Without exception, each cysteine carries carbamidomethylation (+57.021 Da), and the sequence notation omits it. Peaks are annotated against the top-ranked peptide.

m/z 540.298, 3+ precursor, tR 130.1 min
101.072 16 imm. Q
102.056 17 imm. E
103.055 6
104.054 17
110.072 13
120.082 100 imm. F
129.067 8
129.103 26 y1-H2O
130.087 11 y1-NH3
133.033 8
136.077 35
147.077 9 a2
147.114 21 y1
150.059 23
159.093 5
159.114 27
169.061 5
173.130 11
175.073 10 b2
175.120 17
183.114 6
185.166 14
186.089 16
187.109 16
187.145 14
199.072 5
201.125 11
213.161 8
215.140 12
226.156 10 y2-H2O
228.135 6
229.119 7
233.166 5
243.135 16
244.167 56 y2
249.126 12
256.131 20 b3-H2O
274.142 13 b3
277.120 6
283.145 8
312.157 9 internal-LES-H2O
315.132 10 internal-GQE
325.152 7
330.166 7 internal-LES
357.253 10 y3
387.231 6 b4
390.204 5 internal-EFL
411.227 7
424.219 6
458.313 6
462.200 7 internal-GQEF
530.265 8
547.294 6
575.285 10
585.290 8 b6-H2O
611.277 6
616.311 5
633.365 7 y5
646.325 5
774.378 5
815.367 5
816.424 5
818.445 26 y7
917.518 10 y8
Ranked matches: {"SSVLESVVGQEFLPK": "99%"}
Modified residues: none
Backbone bonds with an ion: 9 of 14
Protein: dynamin GTPase (MGM1, Q5AFB7)
Residues: 234-248
Precursor neutral mass: 1617.872 Da

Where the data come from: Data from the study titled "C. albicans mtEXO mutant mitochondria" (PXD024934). The biological material was derived from Candida albicans. Sample conditions: material: isolated mitochondria; extract: FASP trypsin digest. Digestion was done with trypsin. Mass spectrometer: LTQ Orbitrap Elite. Fragmentation method: HCD.